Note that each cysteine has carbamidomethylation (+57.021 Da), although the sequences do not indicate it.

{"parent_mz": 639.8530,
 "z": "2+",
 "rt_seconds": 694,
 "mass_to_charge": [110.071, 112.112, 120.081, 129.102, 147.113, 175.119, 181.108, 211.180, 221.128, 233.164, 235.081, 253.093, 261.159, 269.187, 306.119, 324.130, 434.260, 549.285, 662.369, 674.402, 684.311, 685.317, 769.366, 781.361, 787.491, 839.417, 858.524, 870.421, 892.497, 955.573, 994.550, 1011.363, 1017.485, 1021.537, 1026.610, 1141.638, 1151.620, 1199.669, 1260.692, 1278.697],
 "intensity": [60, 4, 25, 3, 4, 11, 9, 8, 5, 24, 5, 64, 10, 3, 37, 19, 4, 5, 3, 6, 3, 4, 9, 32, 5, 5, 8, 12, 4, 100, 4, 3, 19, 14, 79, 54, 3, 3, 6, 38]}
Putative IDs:
1) HDAPALCLLLR 99%
PTMs: only the fixed ones
Formula: C56H95N17O15S
Calculated mass: 1277.6914 Da
Error: +0.0 ppm
Intensity explained: 68%
Measured neutral mass: 1277.691 Da
Order not shown by the fragments: C7-L10
Explained peaks: 955.57 is y_8, 1026.61 is y_9, 253.09 is b_2, 110.07 is Imm-H, 1141.64 is y_10, 1278.70 is precursor, 306.12 is b_3-18, 324.13 is b_3, 175.12 is y_1, 858.52 is y_7, 674.40 is y_5, 235.08 is b_2-18, 787.49 is y_6

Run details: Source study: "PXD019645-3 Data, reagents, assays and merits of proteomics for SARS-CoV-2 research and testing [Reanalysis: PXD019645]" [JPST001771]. Sample details: material: cells. The proteins were cleaved with trypsin. These spectra were measured on Orbitrap Fusion Lumos.